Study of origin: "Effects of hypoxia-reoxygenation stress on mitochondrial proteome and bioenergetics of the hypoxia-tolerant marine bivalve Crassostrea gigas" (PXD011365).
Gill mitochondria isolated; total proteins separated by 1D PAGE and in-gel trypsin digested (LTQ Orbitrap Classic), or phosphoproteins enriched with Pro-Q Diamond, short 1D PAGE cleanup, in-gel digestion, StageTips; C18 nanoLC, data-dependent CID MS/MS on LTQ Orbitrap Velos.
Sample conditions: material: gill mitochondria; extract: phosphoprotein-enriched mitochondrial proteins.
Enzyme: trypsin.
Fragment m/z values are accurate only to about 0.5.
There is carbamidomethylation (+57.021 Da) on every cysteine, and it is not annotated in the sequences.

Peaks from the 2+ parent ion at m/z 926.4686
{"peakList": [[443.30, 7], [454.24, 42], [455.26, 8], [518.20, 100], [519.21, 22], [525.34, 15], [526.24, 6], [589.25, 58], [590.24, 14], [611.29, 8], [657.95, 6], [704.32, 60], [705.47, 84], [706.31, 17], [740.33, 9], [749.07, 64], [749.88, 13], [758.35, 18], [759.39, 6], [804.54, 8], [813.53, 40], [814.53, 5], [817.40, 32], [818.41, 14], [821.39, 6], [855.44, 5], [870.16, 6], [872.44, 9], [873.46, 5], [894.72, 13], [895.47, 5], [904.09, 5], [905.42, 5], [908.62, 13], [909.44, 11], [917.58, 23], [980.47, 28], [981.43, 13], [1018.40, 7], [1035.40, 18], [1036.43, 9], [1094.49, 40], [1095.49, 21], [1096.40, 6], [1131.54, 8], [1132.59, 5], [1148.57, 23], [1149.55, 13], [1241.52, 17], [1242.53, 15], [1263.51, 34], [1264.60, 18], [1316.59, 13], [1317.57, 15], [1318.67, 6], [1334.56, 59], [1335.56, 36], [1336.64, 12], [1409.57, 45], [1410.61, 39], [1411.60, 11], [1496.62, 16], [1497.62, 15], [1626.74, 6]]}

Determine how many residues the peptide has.
16 residues.

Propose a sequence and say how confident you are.
IIESPAFNYLDAPVM[+15.9949]R (confidence 99%)

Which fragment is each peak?
518.20,y4
589.25,y5
704.32,y6
817.40,y7
980.47,y8
1094.49,y9
1241.52,y10
1409.57,y12
705.47,y12^2
1496.62,y13
749.07,y13^2
813.53,y14^2
870.16,y15^2
443.30,b4
611.29,b6
758.35,b7
872.44,b8
1035.40,b9
1148.57,b10
1263.51,b11
1334.56,b12
804.54,y14-H2O^2
740.33,b7-H2O
855.44,b8-NH3
1018.40,b9-NH3
1131.54,b10-NH3
1316.59,b12-H2O
1317.57,b12-NH3
917.58,precursor-H2O^2
519.21,y4 isotope
590.24,y5 isotope
759.39,b7 isotope
818.41,y7 isotope
873.46,b8 isotope
981.43,y8 isotope
1036.43,b9 isotope
1095.49,y9 isotope
1132.59,b10-NH3 isotope
1149.55,b10 isotope
1242.53,y10 isotope
1264.60,b11 isotope
1318.67,b12-NH3 isotope
1335.56,b12 isotope
1410.61,y12 isotope
1497.62,y13 isotope

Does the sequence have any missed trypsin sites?
No, none.